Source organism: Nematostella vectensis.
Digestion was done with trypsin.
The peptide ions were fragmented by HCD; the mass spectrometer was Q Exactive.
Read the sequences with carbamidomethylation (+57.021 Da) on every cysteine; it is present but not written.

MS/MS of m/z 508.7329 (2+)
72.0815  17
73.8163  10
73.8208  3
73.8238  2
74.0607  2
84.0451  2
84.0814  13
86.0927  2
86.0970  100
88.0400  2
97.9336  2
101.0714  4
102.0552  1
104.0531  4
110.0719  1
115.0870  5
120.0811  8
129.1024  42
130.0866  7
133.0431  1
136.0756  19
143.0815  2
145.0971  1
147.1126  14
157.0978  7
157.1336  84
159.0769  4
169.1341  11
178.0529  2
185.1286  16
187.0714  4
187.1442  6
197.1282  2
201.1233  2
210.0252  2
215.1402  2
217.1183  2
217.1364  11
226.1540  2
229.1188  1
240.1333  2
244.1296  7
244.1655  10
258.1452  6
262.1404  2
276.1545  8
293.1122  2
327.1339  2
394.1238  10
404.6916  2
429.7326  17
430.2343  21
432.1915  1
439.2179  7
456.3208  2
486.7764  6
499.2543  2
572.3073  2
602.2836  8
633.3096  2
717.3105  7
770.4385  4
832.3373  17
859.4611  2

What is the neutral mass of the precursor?
From (m/z − 1.00728) × 2 we get 1015.451 Da.

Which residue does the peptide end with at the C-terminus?
Lysine, K.

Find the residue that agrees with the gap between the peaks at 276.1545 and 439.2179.
The match is tyrosine (Y): gap 163.0634, residue mass 163.0633.

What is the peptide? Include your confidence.
ALDDYYEK, probability 99%

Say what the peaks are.
86.0970 (L/I immonium); 157.1336 (a2); 129.1024 (y1-H2O); 136.0756 (Y immonium); 832.3373 (y6); 185.1286 (b2); 147.1126 (y1); 84.0814 (K-NH3 immonium); 394.1238 (internal DDY); 602.2836 (y4); 276.1545 (y2); 439.2179 (y3); 130.0866 (y1-NH3); 717.3105 (y5); 258.1452 (y2-H2O); 201.1233 (internal LD-CO); 84.0451 (E-H2O immonium); 293.1122 (internal YE); 327.1339 (internal YY); 88.0400 (D immonium); 229.1188 (internal LD); 102.0552 (E immonium)

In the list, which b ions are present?
b2.

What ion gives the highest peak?
m/z: 86.0970 | Ion: L/I immonium | Description: the immonium ion of leucine or isoleucine